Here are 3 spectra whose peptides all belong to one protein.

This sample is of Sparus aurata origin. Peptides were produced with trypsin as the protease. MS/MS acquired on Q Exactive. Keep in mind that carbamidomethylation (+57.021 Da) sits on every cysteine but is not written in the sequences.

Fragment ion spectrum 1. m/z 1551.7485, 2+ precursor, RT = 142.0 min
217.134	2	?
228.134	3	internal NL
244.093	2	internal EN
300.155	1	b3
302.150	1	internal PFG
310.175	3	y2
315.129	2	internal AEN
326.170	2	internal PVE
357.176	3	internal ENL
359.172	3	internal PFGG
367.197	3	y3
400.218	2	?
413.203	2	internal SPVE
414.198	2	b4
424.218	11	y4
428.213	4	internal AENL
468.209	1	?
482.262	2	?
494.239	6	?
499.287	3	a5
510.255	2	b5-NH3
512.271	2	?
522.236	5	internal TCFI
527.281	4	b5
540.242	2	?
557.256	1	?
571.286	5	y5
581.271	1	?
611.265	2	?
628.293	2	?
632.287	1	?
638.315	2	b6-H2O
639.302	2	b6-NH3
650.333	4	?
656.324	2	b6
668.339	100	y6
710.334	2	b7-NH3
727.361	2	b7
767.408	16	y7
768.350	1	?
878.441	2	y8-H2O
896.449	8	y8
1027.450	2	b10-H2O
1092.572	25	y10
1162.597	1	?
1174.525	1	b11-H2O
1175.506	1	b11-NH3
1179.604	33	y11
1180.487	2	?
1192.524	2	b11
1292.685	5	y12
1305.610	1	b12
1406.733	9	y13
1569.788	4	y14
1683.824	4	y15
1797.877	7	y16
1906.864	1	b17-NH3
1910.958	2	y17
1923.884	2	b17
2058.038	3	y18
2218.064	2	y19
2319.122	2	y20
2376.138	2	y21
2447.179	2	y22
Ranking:
- VAENLEAGTCFINNYNISPVEVPFGGYK | very strong

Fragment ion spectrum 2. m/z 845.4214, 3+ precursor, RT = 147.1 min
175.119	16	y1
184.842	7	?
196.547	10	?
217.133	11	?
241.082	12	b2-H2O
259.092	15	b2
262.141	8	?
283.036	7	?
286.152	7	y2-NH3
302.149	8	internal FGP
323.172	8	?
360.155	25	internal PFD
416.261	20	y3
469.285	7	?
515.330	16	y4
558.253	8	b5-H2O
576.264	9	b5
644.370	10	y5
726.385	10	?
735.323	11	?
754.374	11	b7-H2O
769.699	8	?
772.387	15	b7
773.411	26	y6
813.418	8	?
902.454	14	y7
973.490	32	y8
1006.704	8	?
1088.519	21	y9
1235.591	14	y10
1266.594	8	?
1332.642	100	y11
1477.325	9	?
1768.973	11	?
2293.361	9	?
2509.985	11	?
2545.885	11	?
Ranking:
- EEIFGPVMSVLPFDAEEEVIQR | very strong

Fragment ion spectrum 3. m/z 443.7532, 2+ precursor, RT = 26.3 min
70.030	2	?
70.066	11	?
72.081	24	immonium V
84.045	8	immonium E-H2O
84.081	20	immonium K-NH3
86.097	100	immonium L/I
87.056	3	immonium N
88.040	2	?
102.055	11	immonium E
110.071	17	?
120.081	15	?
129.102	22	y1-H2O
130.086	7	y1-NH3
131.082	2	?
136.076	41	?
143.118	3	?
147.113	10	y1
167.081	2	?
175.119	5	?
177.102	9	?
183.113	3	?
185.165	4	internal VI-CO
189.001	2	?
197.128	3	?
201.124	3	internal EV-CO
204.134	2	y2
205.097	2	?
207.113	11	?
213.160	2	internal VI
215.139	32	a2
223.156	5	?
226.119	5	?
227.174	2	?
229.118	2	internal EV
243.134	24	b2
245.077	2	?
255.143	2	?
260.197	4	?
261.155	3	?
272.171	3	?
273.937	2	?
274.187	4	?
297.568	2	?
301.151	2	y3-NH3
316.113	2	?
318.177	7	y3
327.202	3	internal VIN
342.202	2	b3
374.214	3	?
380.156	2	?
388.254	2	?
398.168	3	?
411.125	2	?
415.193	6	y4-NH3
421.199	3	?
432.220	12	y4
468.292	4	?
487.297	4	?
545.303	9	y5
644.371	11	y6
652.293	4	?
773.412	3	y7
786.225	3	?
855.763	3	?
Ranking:
- LEVINNGK | very strong

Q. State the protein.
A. Aldehyde dehydrogenase 9 family, member A1a, tandem duplicate 1 (ALDH9A1, A0A671UY79).

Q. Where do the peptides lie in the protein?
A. LEVINNGK (228-235), EEIFGPVMSVLPFDAEEEVIQR (524-545), VAENLEAGTCFINNYNISPVEVPFGGYK (568-595).

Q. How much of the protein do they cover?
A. covered=58; length=628 residues; coverage=9%